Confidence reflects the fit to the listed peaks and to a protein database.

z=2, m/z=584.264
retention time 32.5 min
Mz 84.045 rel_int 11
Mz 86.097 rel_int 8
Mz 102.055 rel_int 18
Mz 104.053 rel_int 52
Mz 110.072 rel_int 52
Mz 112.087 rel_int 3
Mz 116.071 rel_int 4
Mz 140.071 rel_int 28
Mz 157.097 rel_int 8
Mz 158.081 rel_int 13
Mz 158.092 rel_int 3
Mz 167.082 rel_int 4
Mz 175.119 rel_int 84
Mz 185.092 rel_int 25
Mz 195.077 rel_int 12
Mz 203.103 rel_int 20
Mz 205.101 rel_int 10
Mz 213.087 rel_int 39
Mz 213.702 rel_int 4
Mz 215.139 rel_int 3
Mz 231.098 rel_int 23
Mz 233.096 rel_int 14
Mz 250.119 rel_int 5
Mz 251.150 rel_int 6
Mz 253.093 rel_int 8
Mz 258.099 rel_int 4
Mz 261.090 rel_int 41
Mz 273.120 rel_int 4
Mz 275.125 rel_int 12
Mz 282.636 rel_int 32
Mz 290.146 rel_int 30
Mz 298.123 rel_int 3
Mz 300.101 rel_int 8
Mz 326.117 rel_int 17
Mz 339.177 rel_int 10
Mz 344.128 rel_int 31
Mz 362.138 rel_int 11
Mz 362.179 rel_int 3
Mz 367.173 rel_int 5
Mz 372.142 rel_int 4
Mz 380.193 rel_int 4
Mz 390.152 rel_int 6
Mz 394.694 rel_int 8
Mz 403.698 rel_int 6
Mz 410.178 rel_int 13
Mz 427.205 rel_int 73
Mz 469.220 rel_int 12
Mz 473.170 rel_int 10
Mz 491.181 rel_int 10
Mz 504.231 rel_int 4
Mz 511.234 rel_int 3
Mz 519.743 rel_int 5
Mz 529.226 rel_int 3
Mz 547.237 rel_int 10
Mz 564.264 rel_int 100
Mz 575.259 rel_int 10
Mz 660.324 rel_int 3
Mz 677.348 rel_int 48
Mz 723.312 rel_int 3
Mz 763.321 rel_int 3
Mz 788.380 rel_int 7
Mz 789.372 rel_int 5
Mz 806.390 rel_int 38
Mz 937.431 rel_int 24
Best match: ETMEIHHDR
Posterior probability: 0.99
Lower-ranked matches: none close
Modified residues: none
Elemental formula: C47H74N16O17S
Calculated mass: 1166.5139 Da
Matched intensity: 85%
Backbone bonds with an ion: 8 of 8
Protein: Superoxide dismutase [Mn/Fe] 1 (sodA, P0A0J1)
Position in protein: 22-30
Measured neutral mass: 1166.513 Da
Stretches of unproven order: none
Matched peaks:
- 175.119: y_1
- 290.146: y_2
- 427.205: y_3
- 564.264: y_4
- 282.636: y_4 2+
- 677.348: y_5
- 339.177: y_5 2+
- 806.390: y_6
- 403.698: y_6 2+
- 937.431: y_7
- 469.220: y_7 2+
- 519.743: y_8 2+
- 231.098: b_2
- 362.138: b_3
- 491.181: b_4
- 158.092: y_1-NH3
- 273.120: y_2-NH3
- 410.178: y_3-NH3
- 547.237: y_4-NH3
- 660.324: y_5-NH3
- 788.380: y_6-H2O
- 394.694: y_6-H2O 2+
- 511.234: y_8-NH3 2+
- 213.087: b_2-H2O
- 344.128: b_3-H2O
- 473.170: b_4-H2O
- 723.312: b_6-H2O
- 102.055: a_1
- 203.103: a_2
- 575.259: p-H2O 2+
- 205.101: int(TM-CO)
- 233.096: int(TM)
- 251.150: int(IH)
- 253.093: int(HD)
- 261.090: int(ME)
- 275.125: int(HH)
- 362.179: int(EIH-H2O)
- 380.193: int(EIH)
- 390.152: int(HHD)
- 84.045: immonium E-H2O
- 86.097: immonium L/I
- 104.053: immonium M
- 110.072: immonium H
- 112.087: immonium R-NH3

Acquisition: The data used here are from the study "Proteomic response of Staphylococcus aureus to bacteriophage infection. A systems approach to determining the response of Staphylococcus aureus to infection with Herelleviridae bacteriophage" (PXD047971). The sample was prepared from Staphylococcus aureus. The study asks how a phage-resistant clinical Staphylococcus aureus strain of sequence type 239 responds to infection with a Herelleviridae phage. Exponential cultures were either infected with phage vB_SauM-515A1 at MOI 10 or left uninfected for 30 min, in three biological replicates, and analysed by proteomics alongside transcriptomics. Conditions of this sample: strain: SA191REV (sequence type 239); material: cells; medium: LB. The peptides result from digestion with trypsin. The instrument was Q Exactive HF.